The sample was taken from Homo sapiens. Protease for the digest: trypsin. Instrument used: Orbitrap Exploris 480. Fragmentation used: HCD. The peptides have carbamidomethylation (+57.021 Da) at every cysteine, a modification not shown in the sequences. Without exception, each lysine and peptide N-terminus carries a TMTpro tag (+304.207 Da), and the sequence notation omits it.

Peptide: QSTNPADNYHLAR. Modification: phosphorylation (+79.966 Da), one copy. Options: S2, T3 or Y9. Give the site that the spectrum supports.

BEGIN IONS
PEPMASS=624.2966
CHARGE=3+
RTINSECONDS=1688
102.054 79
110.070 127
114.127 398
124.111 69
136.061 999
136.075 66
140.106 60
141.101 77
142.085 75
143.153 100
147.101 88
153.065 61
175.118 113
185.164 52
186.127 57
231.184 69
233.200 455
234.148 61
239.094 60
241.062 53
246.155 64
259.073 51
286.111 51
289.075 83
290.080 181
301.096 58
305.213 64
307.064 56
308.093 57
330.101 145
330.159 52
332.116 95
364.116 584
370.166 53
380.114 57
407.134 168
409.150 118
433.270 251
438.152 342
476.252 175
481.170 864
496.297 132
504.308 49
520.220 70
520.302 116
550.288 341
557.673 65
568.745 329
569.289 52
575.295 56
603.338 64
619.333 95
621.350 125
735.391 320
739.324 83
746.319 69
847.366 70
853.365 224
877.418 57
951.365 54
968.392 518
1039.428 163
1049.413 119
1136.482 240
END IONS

Result: site Y9, QSTNPADNY(ph)HLAR. Looking at y9(2+) at 568.745, b4 at 735.391 and y7 at 968.392, the match is with Y9, not with T3. ion(s): y9(2+) at 568.745, b4 at 735.391 and y7 at 968.392 | fits: Y9 | does not fit: S2.

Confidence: 99%
Fragment assignments: 968.392: y7, 568.745: y9(2+), 735.391: b4, 433.270: b1, 1136.482: y9, 853.365: y6, 1039.428: y8, 496.297: y4, 110.070: imm H, 621.350: b3, 520.302: b2, 175.118: y1, 739.324: y5, 520.220: y8(2+), 136.075: imm Y, 305.213: cleaved tag, 603.338: b3-18, 246.155: y2, 951.365: y7-17, 370.166: y5(2+)